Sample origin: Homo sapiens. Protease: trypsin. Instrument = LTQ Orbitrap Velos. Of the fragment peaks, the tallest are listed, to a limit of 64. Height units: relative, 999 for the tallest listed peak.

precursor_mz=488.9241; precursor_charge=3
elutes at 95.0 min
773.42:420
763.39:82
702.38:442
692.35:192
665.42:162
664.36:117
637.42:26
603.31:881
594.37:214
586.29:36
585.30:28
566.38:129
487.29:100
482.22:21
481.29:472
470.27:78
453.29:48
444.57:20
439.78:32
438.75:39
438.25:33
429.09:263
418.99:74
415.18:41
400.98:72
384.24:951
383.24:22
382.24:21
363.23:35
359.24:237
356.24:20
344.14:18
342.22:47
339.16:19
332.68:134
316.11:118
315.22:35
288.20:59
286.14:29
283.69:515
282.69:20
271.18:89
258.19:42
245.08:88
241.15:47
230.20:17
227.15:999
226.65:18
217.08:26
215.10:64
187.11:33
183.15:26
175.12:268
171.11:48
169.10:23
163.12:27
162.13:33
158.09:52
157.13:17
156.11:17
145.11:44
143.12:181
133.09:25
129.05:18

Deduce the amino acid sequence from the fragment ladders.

With a charge of 3+, the precursor at m/z 488.9241 amounts to 1463.750 Da as a neutral molecule.

The y ladder begins at 19.018 (water plus a proton) and is read from the C-terminus:
y1 175.12: +156.10 = R
y2 288.20: +113.08 = L/I
y3 359.24: +71.04 = A
y5 603.31: +244.07 = a mass that would fit D + E, or M(+15.99) + P
y6 702.38: +99.07 = V
y7 773.42: +71.04 = A
How far from the last y ion to MH+? 691.34 = an open gap

The b-ion series, read from the N-terminus, with a start of 1.007 (one proton):
b1 258.19: +257.18 = L/I with the terminal +144.10
b2 315.22: +57.03 = G
b3 482.22: +167.00 = S(+79.97)
b5 692.35: +210.13 = a mass that would fit L/I + P
b6 763.39: +71.04 = A

These steps get as far as [iTRAQ4plex]-LGS[Phospho][210.13]AV[244.07]ALR, leaving the gaps open. Any L could be I.

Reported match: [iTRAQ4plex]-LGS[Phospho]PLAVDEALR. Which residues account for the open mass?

The gap of 210.13 is PL, calculated 210.137.
The gap of 244.07 is DE, calculated 244.070.
Total: 1463.751 Da calculated, 1463.750 Da from the precursor.

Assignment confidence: 99%
Fragment assignments:
| m/z | ion |
|---|---|
| 143.12 | internal AV-CO |
| 145.11 | cleaved tag |
| 158.09 | y1-NH3 |
| 171.11 | internal AV |
| 175.12 | y1 |
| 187.11 | internal VD-CO |
| 215.10 | internal VD |
| 217.08 | internal DE-CO |
| 230.20 | a1 |
| 245.08 | internal DE |
| 258.19 | b1 |
| 271.18 | y2-NH3 |
| 286.14 | internal AVD |
| 288.20 | y2 |
| 315.22 | b2 |
| 316.11 | internal DEA |
| 342.22 | y3-NH3 |
| 344.14 | internal VDE |
| 359.24 | y3 |
| 384.24 | b3-H3PO4 |
| 415.18 | internal AVDE |
| 470.27 | y4-H2O |
| 481.29 | b4-H3PO4 |
| 482.22 | b3 |
| 585.30 | y5-H2O |
| 586.29 | y5-NH3 |
| 594.37 | b5-H3PO4 |
| 603.31 | y5 |
| 664.36 | a5 |
| 665.42 | b6-H3PO4 |
| 692.35 | b5 |
| 702.38 | y6 |
| 763.39 | b6 |
| 773.42 | y7 |